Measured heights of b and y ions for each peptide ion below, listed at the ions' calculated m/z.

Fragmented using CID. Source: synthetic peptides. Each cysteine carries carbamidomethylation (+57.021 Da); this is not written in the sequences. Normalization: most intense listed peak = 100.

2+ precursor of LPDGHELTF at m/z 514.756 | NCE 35
166.086 <28.0%> = y1+
211.144 <5.0%> = b2+
260.629 <1.0%> = b5++
267.134 <44.0%> = y2+
325.151 <4.0%> = b6++
326.171 <5.0%> = b3+
380.218 <3.0%> = y3+
381.693 <5.0%> = b7++
383.193 <2.0%> = b4+
409.688 <16.0%> = y7++
432.217 <54.0%> = b8++
458.214 <100.0%> = y8++
520.251 <3.0%> = b5+
649.294 <20.0%> = b6+
703.341 <3.0%> = y6+
762.378 <66.0%> = b7+
818.368 <19.0%> = y7+
863.426 <58.0%> = b8+
915.421 <15.0%> = y8+

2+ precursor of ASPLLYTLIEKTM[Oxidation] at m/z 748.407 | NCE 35
267.101 <12.0%> = y2+
369.213 <4.0%> = b4+
395.196 <29.0%> = y3+
482.297 <19.0%> = b5+
507.762 <1.0%> = y8++
524.238 <43.0%> = y4+
564.305 <1.0%> = y9++
615.361 <2.0%> = b11++
637.323 <73.0%> = y5+
645.361 <22.0%> = b6+
665.884 <5.0%> = b12++
669.373 <100.0%> = y11++
712.889 <4.0%> = y12++
851.454 <41.0%> = y7+
859.492 <29.0%> = b8+
972.576 <34.0%> = b9+
1014.518 <48.0%> = y8+
1101.619 <35.0%> = b10+
1127.602 <10.0%> = y9+
1229.714 <20.0%> = b11+
1240.686 <1.0%> = y10+
1330.762 <19.0%> = b12+
1337.739 <1.0%> = y11+

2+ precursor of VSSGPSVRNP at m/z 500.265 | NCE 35
187.108 <22.7%> = b2+
274.140 <4.5%> = b3+
286.661 <4.5%> = y5++
331.161 <40.9%> = b4+
335.188 <79.5%> = y6++
363.698 <15.9%> = y7++
385.711 <9.1%> = b8++
386.215 <79.5%> = y3+
407.214 <97.7%> = y8++
428.214 <13.6%> = b5+
442.733 <4.5%> = b9++
450.730 <59.1%> = y9++
485.283 <47.7%> = y4+
572.315 <13.6%> = y5+
614.314 <18.2%> = b7+
669.368 <100.0%> = y6+
726.389 <43.2%> = y7+
813.421 <75.0%> = y8+
900.453 <11.4%> = y9+

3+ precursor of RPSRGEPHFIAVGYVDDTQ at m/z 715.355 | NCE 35
248.124 <7.0%> = y2+
254.161 <2.0%> = b2+
342.183 <11.0%> = b6++
363.151 <2.0%> = y3+
459.239 <8.0%> = b8++
478.178 <4.0%> = y4+
532.773 <17.0%> = b9++
577.246 <7.0%> = y5+
589.315 <42.0%> = b10++
624.833 <18.0%> = b11++
674.368 <47.0%> = b12++
683.358 <2.0%> = b6+
702.878 <26.0%> = b13++
740.310 <2.0%> = y6+
780.411 <3.0%> = b7+
784.410 <57.0%> = b14++
797.331 <15.0%> = y7+
833.944 <84.0%> = b15++
891.458 <59.0%> = b16++
896.400 <6.0%> = y8+
945.953 <7.0%> = y17++
948.971 <100.0%> = b17++
967.437 <10.0%> = y9+
994.479 <1.0%> = y18++
999.495 <93.0%> = b18++
1080.521 <3.0%> = y10+
1227.589 <2.0%> = y11+
1461.701 <2.0%> = y13+

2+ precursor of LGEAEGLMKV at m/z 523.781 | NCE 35
171.113 <11.0%> = b2+
246.181 <17.0%> = y2+
300.155 <11.0%> = b3+
371.193 <13.0%> = b4+
374.207 <1.0%> = y7++
377.222 <16.0%> = y3+
438.728 <6.0%> = y8++
465.242 <100.0%> = b9++
467.239 <7.0%> = y9++
490.306 <5.0%> = y4+
500.235 <21.0%> = b5+
547.327 <21.0%> = y5+
557.257 <3.0%> = b6+
670.341 <16.0%> = b7+
676.370 <16.0%> = y6+
747.407 <26.0%> = y7+
801.381 <68.0%> = b8+
876.450 <12.0%> = y8+
929.476 <30.0%> = b9+
933.471 <15.0%> = y9+

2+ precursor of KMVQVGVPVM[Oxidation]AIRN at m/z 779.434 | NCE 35
260.143 <2.0%> = b2+
289.162 <3.0%> = y2+
359.211 <10.0%> = b3+
371.718 <3.0%> = b7++
402.246 <2.0%> = y3+
408.723 <1.0%> = y7++
458.258 <5.0%> = y8++
473.283 <3.0%> = y4+
487.270 <4.0%> = b4+
536.303 <1.0%> = y10++
543.296 <1.0%> = b10++
578.815 <4.0%> = b11++
586.338 <20.0%> = b5+
600.332 <2.0%> = y11++
620.318 <6.0%> = y5+
635.357 <3.0%> = b12++
643.360 <14.0%> = b6+
649.866 <7.0%> = y12++
713.407 <40.0%> = b13++
715.386 <10.0%> = y13++
719.387 <8.0%> = y6+
742.428 <57.0%> = b7+
816.440 <100.0%> = y7+
839.481 <1.0%> = b8+
915.508 <14.0%> = y8+
938.549 <6.0%> = b9+
972.530 <73.0%> = y9+
1071.598 <24.0%> = y10+
1085.585 <9.0%> = b10+
1156.622 <2.0%> = b11+
1199.656 <12.0%> = y11+
1269.706 <6.0%> = b12+
1298.725 <12.0%> = y12+
1429.765 <6.0%> = y13+

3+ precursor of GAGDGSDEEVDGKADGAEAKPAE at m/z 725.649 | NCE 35
301.114 <8.0%> = b4+
316.150 <12.0%> = y3+
358.136 <2.0%> = b5+
444.245 <7.0%> = y4+
445.168 <4.0%> = b6+
479.727 <2.0%> = y10++
515.282 <15.0%> = y5+
543.775 <4.0%> = y11++
560.195 <3.0%> = b7+
572.286 <19.0%> = y12++
629.799 <28.0%> = y13++
644.325 <23.0%> = y6+
679.333 <42.0%> = y14++
689.237 <3.0%> = b8+
702.281 <16.0%> = b15++
715.362 <5.0%> = y7+
743.855 <25.0%> = y15++
766.311 <6.0%> = b17++
772.384 <22.0%> = y8+
808.376 <31.0%> = y16++
818.280 <3.0%> = b9+
830.832 <6.0%> = b18++
865.889 <51.0%> = y17++
887.411 <16.0%> = y9+
909.405 <35.0%> = y18++
917.348 <8.0%> = b10+
930.398 <8.0%> = b20++
937.916 <100.0%> = y19++
958.448 <10.0%> = y10+
995.430 <25.0%> = y20++
1014.443 <25.0%> = b22++
1023.940 <71.0%> = y21++
1032.375 <10.0%> = b11+
1089.397 <2.0%> = b12+
1143.564 <3.0%> = y12+
1217.492 <2.0%> = b13+

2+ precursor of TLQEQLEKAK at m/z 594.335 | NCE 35
215.139 <19.0%> = b2+
218.150 <12.7%> = y2+
343.198 <8.9%> = b3+
346.245 <27.9%> = y3+
358.719 <3.8%> = y6++
423.240 <1.3%> = y7++
472.240 <11.4%> = b4+
475.287 <26.6%> = y4+
485.764 <2.5%> = b8++
487.269 <100.0%> = y8++
521.282 <2.5%> = b9++
543.811 <21.5%> = y9++
588.372 <22.8%> = y5+
600.299 <8.9%> = b5+
713.383 <11.4%> = b6+
716.430 <34.2%> = y6+
842.425 <19.0%> = b7+
845.473 <81.0%> = y7+
970.520 <8.9%> = b8+
973.531 <87.4%> = y8+
1041.557 <36.7%> = b9+

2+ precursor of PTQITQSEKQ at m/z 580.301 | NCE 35
199.108 <7.0%> = b2+
275.171 <21.0%> = y2+
310.156 <5.0%> = y5++
327.166 <33.0%> = b3+
360.680 <3.0%> = y6++
404.214 <12.0%> = y3+
417.222 <2.0%> = y7++
440.250 <41.0%> = b4+
481.251 <12.0%> = y8++
491.246 <40.0%> = y4+
507.267 <26.0%> = b9++
531.775 <17.0%> = y9++
541.298 <23.0%> = b5+
619.305 <19.0%> = y5+
669.357 <25.0%> = b6+
720.352 <100.0%> = y6+
756.389 <9.0%> = b7+
833.436 <53.0%> = y7+
885.431 <45.0%> = b8+
961.495 <55.0%> = y8+
1013.526 <84.0%> = b9+
1062.543 <18.0%> = y9+

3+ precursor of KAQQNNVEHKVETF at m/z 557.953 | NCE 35
166.086 <10.0%> = y1+
200.139 <3.0%> = b2+
228.632 <3.0%> = b4++
267.134 <20.0%> = y2+
285.653 <2.0%> = b5++
312.174 <3.0%> = y5++
328.198 <8.0%> = b3+
342.675 <20.0%> = b6++
380.703 <33.0%> = y6++
392.209 <13.0%> = b7++
396.177 <2.0%> = y3+
445.224 <9.0%> = y7++
456.257 <9.0%> = b4+
495.245 <13.0%> = y4+
525.260 <23.0%> = b9++
551.780 <4.0%> = y9++
570.299 <5.0%> = b5+
589.307 <20.0%> = b10++
608.801 <4.0%> = y10++
623.340 <22.0%> = y5+
638.841 <33.0%> = b11++
672.831 <7.0%> = y11++
684.342 <42.0%> = b6+
703.363 <48.0%> = b12++
736.860 <22.0%> = y12++
753.887 <100.0%> = b13++
760.399 <54.0%> = y6+
772.379 <62.0%> = y13++
783.411 <16.0%> = b7+
889.441 <43.0%> = y7+
912.453 <16.0%> = b8+
988.510 <3.0%> = y8+
1049.512 <4.0%> = b9+

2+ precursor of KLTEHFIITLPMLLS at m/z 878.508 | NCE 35
343.234 <2.0%> = b3+
542.313 <3.0%> = b9++
560.311 <27.0%> = y5+
598.856 <3.0%> = b10++
609.336 <2.0%> = b5+
647.382 <5.0%> = b11++
673.395 <6.0%> = y6+
712.902 <26.0%> = b12++
756.404 <7.0%> = b6+
757.918 <2.0%> = y13++
769.444 <85.0%> = b13++
774.443 <9.0%> = y7+
825.986 <100.0%> = b14++
869.488 <12.0%> = b7+
887.527 <1.0%> = y8+
982.572 <21.0%> = b8+
1000.611 <1.0%> = y9+
1083.620 <9.0%> = b9+
1196.704 <48.0%> = b10+
1424.797 <2.0%> = b12+

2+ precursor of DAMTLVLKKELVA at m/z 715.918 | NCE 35
302.207 <2.5%> = y3+
318.112 <11.2%> = b3+
400.766 <38.7%> = y7++
419.159 <31.2%> = b4+
431.250 <1.2%> = y4+
450.300 <1.2%> = y8++
500.797 <12.5%> = b9++
506.842 <10.0%> = y9++
532.244 <47.5%> = b5+
557.366 <22.5%> = y10++
559.345 <35.0%> = y5+
565.318 <18.8%> = b10++
621.860 <58.7%> = b11++
622.886 <32.5%> = y11++
631.312 <57.5%> = b6+
658.405 <63.8%> = y12++
671.394 <100.0%> = b12++
687.440 <60.0%> = y6+
744.396 <23.8%> = b7+
800.524 <67.5%> = y7+
872.491 <3.8%> = b8+
899.592 <62.5%> = y8+
1000.586 <17.5%> = b9+
1012.677 <23.8%> = y9+
1113.724 <12.5%> = y10+
1129.629 <17.5%> = b10+
1242.713 <18.8%> = b11+
1244.765 <2.5%> = y11+

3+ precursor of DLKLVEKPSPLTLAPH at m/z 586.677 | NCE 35
229.118 <3.4%> = b2+
235.652 <14.9%> = b4++
253.130 <23.0%> = y2+
324.167 <8.0%> = y3+
357.213 <5.7%> = b3+
374.721 <12.6%> = y7++
437.251 <11.5%> = y4+
462.282 <1.1%> = b8++
466.764 <10.3%> = y9++
470.297 <26.4%> = b4+
505.798 <3.4%> = b9++
530.811 <16.1%> = y10++
538.298 <16.1%> = y5+
554.324 <3.4%> = b10++
569.366 <24.1%> = b5+
595.332 <5.7%> = y11++
610.866 <2.3%> = b11++
644.867 <27.6%> = y12++
651.382 <4.6%> = y6+
661.390 <3.4%> = b12++
698.408 <11.5%> = b6+
701.409 <100.0%> = y13++
717.932 <4.6%> = b13++
748.435 <17.2%> = y7+
753.451 <17.2%> = b14++
765.456 <18.4%> = y14++
801.977 <4.6%> = b15++
826.503 <10.3%> = b7+
835.467 <4.6%> = y8+
923.556 <1.1%> = b8+
932.520 <23.0%> = y9+
1010.588 <4.6%> = b9+

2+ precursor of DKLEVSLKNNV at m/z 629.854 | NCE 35
232.129 <3.5%> = y2+
244.129 <14.0%> = b2+
346.172 <12.3%> = y3+
357.213 <22.8%> = b3+
387.229 <5.3%> = y7++
393.224 <3.5%> = b7++
451.751 <3.5%> = y8++
457.271 <22.8%> = b8++
474.267 <38.6%> = y4+
486.256 <29.8%> = b4+
508.293 <5.3%> = y9++
514.293 <21.1%> = b9++
571.314 <89.5%> = b10++
572.340 <100.0%> = y10++
585.324 <82.5%> = b5+
587.351 <36.8%> = y5+
672.356 <17.5%> = b6+
674.383 <89.5%> = y6+
773.452 <63.1%> = y7+
785.440 <45.6%> = b7+
902.494 <66.7%> = y8+
913.535 <26.3%> = b8+
1015.578 <68.4%> = y9+
1027.578 <10.5%> = b9+